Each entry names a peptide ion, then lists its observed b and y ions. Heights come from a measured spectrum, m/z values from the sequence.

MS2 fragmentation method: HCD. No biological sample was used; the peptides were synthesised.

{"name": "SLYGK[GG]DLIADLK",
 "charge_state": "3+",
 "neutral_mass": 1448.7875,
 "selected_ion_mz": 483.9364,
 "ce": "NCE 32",
 "mzs": [147.113,201.123,223.634,260.197,280.176,332.177,364.187,375.224,446.261,515.301,543.811,559.345,625.343,663.346,672.429,778.373,787.456,891.457,1029.594,1086.615],
 "intensities": [33,55,1,100,3,8,4,24,91,22,18,64,46,12,25,8,56,11,9,14],
 "annotation": ["y1","b2","y4++","y2","y5++","b5++","b3","y3","y4","y8++","y9++","y5","y10++","b5","y6","b6","y7","b7","y8","y9"]}

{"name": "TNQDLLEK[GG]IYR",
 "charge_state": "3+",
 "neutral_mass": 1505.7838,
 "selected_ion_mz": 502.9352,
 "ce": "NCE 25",
 "mzs": [175.119,216.098,338.182,344.156,347.206,411.727,451.266,459.183,468.269,524.811,528.770,572.267,582.325,646.354,685.352,693.404,703.375,814.394,822.447,935.531,1048.615,1163.642],
 "intensities": [28,57,87,8,64,44,100,21,67,27,5,42,25,73,23,74,56,12,84,25,11,9],
 "annotation": ["y1","b2","y2","b3","y4++","y5++","y3","b4","y6++","y7++","b8++","b5","y8++","y9++","b6","y4","y10++","b7","y5","y6","y7","y8"]}

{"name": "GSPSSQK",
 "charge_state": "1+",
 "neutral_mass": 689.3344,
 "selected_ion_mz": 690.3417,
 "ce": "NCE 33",
 "mzs": [147.113,242.114,275.171,329.146,362.203,416.178,449.235,544.236,546.288,633.320],
 "intensities": [5,2,15,6,31,6,10,5,100,5],
 "annotation": ["y1","b3","y2","b4","y3","b5","y4","b6","y5","y6"]}

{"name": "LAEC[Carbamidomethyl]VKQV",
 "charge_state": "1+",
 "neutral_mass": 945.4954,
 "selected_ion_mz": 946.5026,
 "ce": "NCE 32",
 "mzs": [185.128,246.145,314.171,374.240,473.308,474.202,573.270,633.339,701.365,829.424],
 "intensities": [43,23,55,98,16,73,51,17,16,100],
 "annotation": ["b2","y2","b3","y3","y4","b4","b5","y5","b6","b7"]}

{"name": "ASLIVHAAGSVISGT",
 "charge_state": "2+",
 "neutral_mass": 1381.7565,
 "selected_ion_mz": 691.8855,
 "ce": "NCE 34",
 "mzs": [120.066,159.076,177.087,264.119,272.160,377.203,385.245,454.253,484.313,621.372,691.362,692.409,763.446,820.468,899.458,907.500,1006.568,1119.652,1206.684],
 "intensities": [40,100,26,19,19,9,23,6,11,40,8,57,38,26,2,53,32,21,4],
 "annotation": ["y1","b2","y2","y3","b3","y4","b4","b10++","b5","b6","y8","b7","b8","b9","y10","b10","b11","b12","b13"]}

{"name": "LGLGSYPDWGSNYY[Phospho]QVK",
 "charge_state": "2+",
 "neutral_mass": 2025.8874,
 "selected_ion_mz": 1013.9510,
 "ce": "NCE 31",
 "mzs": [147.113,171.113,246.181,341.218,374.240,428.250,591.314,617.269,718.798,780.333,800.329,894.376,981.408,1038.429,1224.509,1339.535,1436.588,1599.652],
 "intensities": [7,7,4,3,7,2,7,16,41,9,14,9,15,39,34,12,100,5],
 "annotation": ["y1","b2","y2","b4","y3","b5","b6","y4","y11++","y5","y12++","y6","y7","y8","y9","y10","y11","y12"]}

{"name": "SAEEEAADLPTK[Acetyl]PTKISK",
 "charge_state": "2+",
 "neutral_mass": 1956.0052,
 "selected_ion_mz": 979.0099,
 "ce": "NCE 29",
 "mzs": [147.113,159.076,234.145,288.119,347.229,417.162,521.319,546.204,617.241,673.424,688.278,706.411,803.305,835.454,843.530,916.389,1041.630,1154.714,1269.741,1284.595,1340.778,1411.816,1540.858],
 "intensities": [3,15,16,17,9,18,3,14,21,62,12,3,23,6,8,10,100,30,26,3,24,10,2],
 "annotation": ["y1","b2","y2","b3","y3","b4","y9++","b5","b6","y6","b7","y13++","b8","y15++","y7","b9","y9","y10","y11","b12","y12","y13","y14"]}

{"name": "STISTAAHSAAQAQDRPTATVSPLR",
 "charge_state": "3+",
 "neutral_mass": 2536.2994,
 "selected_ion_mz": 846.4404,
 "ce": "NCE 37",
 "mzs": [175.119,189.087,288.203,302.171,385.256,389.203,472.288,549.325,706.386,770.416,805.934,841.453,884.969,941.541,953.498,989.017,1024.535,1075.059,1097.643,1118.575,1175.117],
 "intensities": [41,31,7,7,8,7,5,29,8,10,19,56,100,29,92,59,41,27,8,39,5],
 "annotation": ["y1","b2","y2","b3","y3","b4","y4","y10++","y13++","y14++","y15++","y16++","y17++","y9","y18++","y19++","y20++","y21++","y10","y22++","y23++"]}

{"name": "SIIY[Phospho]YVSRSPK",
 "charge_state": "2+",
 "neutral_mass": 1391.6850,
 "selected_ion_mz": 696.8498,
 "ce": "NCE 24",
 "mzs": [147.113,201.123,244.166,314.207,331.198,487.299,540.250,557.237,574.331,596.792,653.334,673.399,720.300,819.369,836.462,1062.502,1079.492,1149.534,1192.576],
 "intensities": [3,19,40,11,32,6,23,14,24,100,6,13,5,4,22,37,33,36,28],
 "annotation": ["y1","b2","y2","b3","y3","y4","y8++","b4","y5","y9++","y10++","y6","b5","b6","y7","b8","y8","b9","y9"]}

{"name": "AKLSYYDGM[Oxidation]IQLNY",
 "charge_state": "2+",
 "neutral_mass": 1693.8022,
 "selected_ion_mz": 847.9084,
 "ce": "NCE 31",
 "mzs": [182.081,200.139,296.124,313.223,400.255,409.208,523.237,537.267,563.319,579.779,643.808,700.350,726.382,841.409,898.430,1045.466,1158.550,1286.609,1399.693],
 "intensities": [30,49,100,20,12,21,38,9,27,11,21,14,30,40,18,90,76,62,24],
 "annotation": ["y1","b2","y2","b3","b4","y3","b9++","y4","b5","b10++","b11++","b12++","b6","b7","b8","b9","b10","b11","b12"]}

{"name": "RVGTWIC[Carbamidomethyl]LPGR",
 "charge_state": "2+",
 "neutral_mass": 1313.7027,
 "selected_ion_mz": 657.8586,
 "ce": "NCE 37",
 "mzs": [175.119,232.140,256.177,300.666,329.193,357.208,414.246,437.224,442.277,451.239,600.325,602.308,713.409,715.392,873.440,901.471,986.524,1002.519,1059.540,1083.577,1140.598,1158.609],
 "intensities": [100,6,5,5,69,5,10,5,21,2,50,40,53,32,52,29,44,10,68,2,19,60],
 "annotation": ["y1","y2","b2","b5++","y3","b6++","b4","b7++","y4","y7++","b5","y5","b6","y6","b7","y7","b8","y8","y9","b9","b10","y10"]}